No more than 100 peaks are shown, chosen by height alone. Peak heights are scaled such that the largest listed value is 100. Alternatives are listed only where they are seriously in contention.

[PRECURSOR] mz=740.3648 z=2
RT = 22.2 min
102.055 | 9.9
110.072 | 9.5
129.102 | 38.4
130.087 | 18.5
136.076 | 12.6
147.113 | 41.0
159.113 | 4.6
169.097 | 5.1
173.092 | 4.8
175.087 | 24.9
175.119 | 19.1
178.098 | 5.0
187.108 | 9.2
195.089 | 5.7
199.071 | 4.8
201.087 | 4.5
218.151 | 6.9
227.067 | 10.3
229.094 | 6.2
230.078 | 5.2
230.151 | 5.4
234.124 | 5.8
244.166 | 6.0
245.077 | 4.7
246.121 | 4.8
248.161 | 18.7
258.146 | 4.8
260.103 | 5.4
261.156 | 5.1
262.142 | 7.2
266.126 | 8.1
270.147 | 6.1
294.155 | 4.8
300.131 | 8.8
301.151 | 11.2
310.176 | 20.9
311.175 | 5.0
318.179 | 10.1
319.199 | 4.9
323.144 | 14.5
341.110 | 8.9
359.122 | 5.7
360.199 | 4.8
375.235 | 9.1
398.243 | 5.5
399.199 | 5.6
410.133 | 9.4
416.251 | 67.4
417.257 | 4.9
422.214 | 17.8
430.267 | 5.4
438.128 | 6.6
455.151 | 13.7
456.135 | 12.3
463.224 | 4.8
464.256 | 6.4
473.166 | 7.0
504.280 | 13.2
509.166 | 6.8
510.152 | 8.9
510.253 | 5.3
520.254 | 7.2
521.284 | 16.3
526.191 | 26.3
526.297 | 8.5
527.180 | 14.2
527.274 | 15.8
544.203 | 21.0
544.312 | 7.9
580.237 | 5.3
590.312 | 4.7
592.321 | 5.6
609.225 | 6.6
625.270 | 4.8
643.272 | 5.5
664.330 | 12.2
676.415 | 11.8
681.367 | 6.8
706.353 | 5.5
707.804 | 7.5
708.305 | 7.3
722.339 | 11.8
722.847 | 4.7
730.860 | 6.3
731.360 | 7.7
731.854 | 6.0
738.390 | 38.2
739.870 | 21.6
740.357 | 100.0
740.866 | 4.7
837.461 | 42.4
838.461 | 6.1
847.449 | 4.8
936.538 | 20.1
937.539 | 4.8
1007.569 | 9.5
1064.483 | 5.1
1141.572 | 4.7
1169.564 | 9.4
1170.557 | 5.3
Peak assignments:
m/z 102.06: a1
m/z 110.07: immonium H
m/z 129.10: y1-H2O
m/z 130.09: y1-NH3
m/z 147.11: y1
m/z 169.10: int PA
m/z 173.09: int AT
m/z 195.09: int GH
m/z 227.07: b2-H2O
m/z 229.09: int NN
m/z 230.08: int DN
m/z 230.15: y2-H2O
m/z 245.08: b2
m/z 248.16: y2
m/z 266.13: int HQ
m/z 270.15: int PAT
m/z 294.16: int VGH
m/z 300.13: int NNA
m/z 319.20: y3
m/z 341.11: b3-H2O
m/z 359.12: b3
m/z 398.24: y4-H2O
m/z 399.20: int NNAV
m/z 416.25: y4
m/z 417.26: y4 13C
m/z 422.21: int VGHQ
m/z 455.15: b4-H2O
m/z 456.14: b4-NH3
m/z 473.17: b4
m/z 504.28: y10 2+
m/z 526.19: b5-H2O
m/z 526.30: y5-H2O
m/z 527.18: b5-NH3
m/z 544.20: b5
m/z 544.31: y5
m/z 625.27: b6-H2O
m/z 643.27: b6
m/z 681.37: y6
m/z 731.36: precursor-H2O 2+
m/z 738.39: y7
m/z 837.46: y8
m/z 838.46: y8 13C
m/z 936.54: y9
m/z 937.54: y9 13C
m/z 1007.57: y10
m/z 1064.48: b10
Putative peptide: EDNNAVVGHQPATK
Probability correct: 99%
Formula: C61H98N20O23
Precursor mass error: +2.5 ppm
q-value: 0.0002
Precursor neutral mass: 1478.715 Da

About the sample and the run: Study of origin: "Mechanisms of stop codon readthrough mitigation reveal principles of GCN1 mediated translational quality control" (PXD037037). Species in the dataset: Caenorhabditis elegans and Homo sapiens. Protease used: trypsin. Instrument: Q Exactive HF; fragmentation: HCD.